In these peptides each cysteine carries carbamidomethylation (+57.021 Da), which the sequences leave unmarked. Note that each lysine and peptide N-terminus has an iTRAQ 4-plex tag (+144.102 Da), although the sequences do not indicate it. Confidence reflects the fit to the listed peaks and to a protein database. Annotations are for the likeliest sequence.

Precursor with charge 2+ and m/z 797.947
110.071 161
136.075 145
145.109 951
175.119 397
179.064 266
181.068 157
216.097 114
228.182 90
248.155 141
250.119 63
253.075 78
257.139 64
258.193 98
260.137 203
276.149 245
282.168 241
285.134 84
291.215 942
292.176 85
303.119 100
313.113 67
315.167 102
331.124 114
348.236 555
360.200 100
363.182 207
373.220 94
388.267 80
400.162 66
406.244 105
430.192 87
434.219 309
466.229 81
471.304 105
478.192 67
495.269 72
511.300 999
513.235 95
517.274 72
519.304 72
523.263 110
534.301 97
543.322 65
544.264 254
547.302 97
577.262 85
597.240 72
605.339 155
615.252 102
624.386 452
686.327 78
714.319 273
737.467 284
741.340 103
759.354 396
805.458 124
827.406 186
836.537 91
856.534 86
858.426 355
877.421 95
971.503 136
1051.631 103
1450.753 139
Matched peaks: y1+ +K 291.215; y2+ +G 348.236; y3+ +Y 511.300; y4+ +I 624.386; y5+ +I 737.467; y6+ +V 836.537; y8+ +SQ 1051.631; b1+ +H 282.168; b3+ +FD 544.264; b5+ +SQ 759.354; b6+ +V 858.426; b7+ +I 971.503; b5-H2O+ 741.340; internal SQ 216.097; internal DSQ-H2O 313.113; internal SQV 315.167; internal DSQ 331.124; internal DSQV 430.192; internal FDSQ 478.192; H immonium 110.071; Y immonium 136.075; intact tag 145.109
Top hit: HFDSQVIIYGK [99%]
Chemical formula: C69[13C]6H115N17[15N]2O19
Calculated monoisotopic mass: 1593.8759 Da
Bond coverage: 8 of 10
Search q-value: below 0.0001
From protein: Phosphatidylinositol-3-phosphatase SAC1 (Sacm1l, Q9EP69)
Location: 291-301
Taxon: Mus musculus
Measured neutral mass: 1593.879 Da
Order not shown by the fragments: F2-D3, S4-Q5

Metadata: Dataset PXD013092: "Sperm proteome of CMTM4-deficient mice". The sample originates from Mus musculus. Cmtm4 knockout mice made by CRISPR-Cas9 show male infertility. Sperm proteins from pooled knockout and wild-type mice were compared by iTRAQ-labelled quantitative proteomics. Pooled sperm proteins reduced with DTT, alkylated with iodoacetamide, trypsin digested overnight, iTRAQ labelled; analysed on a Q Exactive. The sample: material: sperm; itraq mix: Cmtm4 knockout and wild type. Protease used: trypsin. The spectra were recorded on Q Exactive.